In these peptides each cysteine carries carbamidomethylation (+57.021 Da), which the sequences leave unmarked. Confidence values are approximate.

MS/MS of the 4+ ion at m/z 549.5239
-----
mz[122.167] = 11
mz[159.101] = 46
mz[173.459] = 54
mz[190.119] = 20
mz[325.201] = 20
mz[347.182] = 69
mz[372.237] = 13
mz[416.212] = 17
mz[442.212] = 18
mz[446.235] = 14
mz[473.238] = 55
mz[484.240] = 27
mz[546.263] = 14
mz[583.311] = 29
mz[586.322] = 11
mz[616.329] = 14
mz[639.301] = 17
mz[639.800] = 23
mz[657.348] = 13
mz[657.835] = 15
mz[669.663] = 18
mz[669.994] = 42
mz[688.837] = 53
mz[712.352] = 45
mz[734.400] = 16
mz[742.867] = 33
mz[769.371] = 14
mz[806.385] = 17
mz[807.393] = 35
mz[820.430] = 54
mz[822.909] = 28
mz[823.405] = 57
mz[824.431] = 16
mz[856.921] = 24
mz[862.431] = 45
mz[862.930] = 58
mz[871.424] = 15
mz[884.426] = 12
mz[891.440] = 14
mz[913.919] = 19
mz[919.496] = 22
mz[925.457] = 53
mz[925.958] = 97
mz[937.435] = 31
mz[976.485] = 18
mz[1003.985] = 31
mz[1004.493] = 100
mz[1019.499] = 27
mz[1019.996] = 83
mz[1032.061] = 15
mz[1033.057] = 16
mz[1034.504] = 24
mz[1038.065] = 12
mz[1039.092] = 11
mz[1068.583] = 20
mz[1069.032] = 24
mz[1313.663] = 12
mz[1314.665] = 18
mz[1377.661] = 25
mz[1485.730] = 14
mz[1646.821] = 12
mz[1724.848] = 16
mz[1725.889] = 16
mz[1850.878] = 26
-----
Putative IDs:
1) ATEPGLFSVWAHNGEVHTSR	very strong, 99%
Chemical formula: C97H143N29O30; Mass error: +5.0 ppm; Bond coverage: 14 of 19; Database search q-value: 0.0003; Protein: Protocadherin beta 16 (Pcdhb16, Q91Y03); Location: 610-629; Organism: Mus musculus; Measured neutral mass: 2194.066 Da; Order not shown by the fragments: A1-T2, E3-P4, F7-S8, A11-H12, T18-S19
Fragment annotation: 159.10 is z(1), 347.18 is z(3), 484.24 is z(4), 583.31 is z(5), 712.35 is z(6), 769.37 is z(7), 442.21 is z(8)(2+), 546.26 is z(10)(2+), 639.30 is z(11)(2+), 688.84 is z(12)(2+), 862.43 is z(15)(2+), 1003.99 is z(18)(2+), 669.66 is z(18)(3+), 190.12 is c(2), 416.21 is c(4), 473.24 is c(5), 586.32 is c(6), 820.43 is c(8), 919.50 is c(9), 1313.66 is c(12), 657.35 is c(12)(2+), 742.87 is c(14)(2+), 807.39 is c(15)(2+), 856.92 is c(16)(2+), 925.46 is c(17)(2+), 1019.50 is c(19)(2+), 884.43 is z(8)+H, 1724.85 is z(15)+H, 639.80 is z(11)(2+) iso1, 669.99 is z(18)(3+) iso1, 862.93 is z(15)(2+) iso1, 925.96 is c(17)(2+) iso1, 1314.67 is c(12) iso1

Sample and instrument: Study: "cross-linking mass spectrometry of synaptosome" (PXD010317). Material from Mus musculus was analysed. Recorded for this sample: run type: fraction series; strain: C57BL/6; material: cerebellum; extract: synaptosome fraction; treatment: DSSO cross-linking; fraction: SCX fraction 19. Digestion was done with trypsin. Tandem mass spectra were obtained on LTQ Orbitrap Elite by means of ETD fragmentation.